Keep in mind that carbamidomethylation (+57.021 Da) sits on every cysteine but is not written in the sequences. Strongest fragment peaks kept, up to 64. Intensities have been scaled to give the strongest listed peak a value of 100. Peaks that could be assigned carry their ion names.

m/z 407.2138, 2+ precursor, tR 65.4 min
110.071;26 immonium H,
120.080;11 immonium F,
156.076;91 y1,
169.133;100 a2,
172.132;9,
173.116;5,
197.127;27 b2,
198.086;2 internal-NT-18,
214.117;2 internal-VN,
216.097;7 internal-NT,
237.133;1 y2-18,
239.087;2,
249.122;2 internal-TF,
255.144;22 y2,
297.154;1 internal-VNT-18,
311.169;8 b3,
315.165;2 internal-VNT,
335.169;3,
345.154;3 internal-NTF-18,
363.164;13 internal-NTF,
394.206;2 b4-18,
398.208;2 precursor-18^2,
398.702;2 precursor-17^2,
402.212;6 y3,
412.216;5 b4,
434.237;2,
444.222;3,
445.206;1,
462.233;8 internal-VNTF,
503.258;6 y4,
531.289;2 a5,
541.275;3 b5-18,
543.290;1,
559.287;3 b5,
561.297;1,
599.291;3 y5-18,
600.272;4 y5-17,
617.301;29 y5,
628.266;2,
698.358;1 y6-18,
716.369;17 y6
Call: PVNTFVH
Confidence: firm
Modifications: none; Theoretical neutral mass: 812.4181 Da; Cleavages seen: 6 of 6; From protein: Ribonuclease pancreatic (RNASE1, P07998); Organism: Homo sapiens; Measured neutral mass: 812.413 Da

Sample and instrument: The sample originates from Homo sapiens. K562 nuclei, UV-crosslinked (0.4 J/cm2) or not; serial poly(A) capture, RNase digestion; trypsin; direct injection or SAX pH fractions (or SCX for nuclear/cytoplasmic proteomes); nanoLC C18 180 min, Q Exactive Plus, DDA top12. The sample: strain: K562; material: nuclei; treatment: none (non-crosslinked control); extract: serial poly(A) RNA interactome capture; method: nanoLC-MS/MS Q Exactive Plus, data-dependent; fraction: strong anion exchange pH 11. Fragment ions were generated by HCD.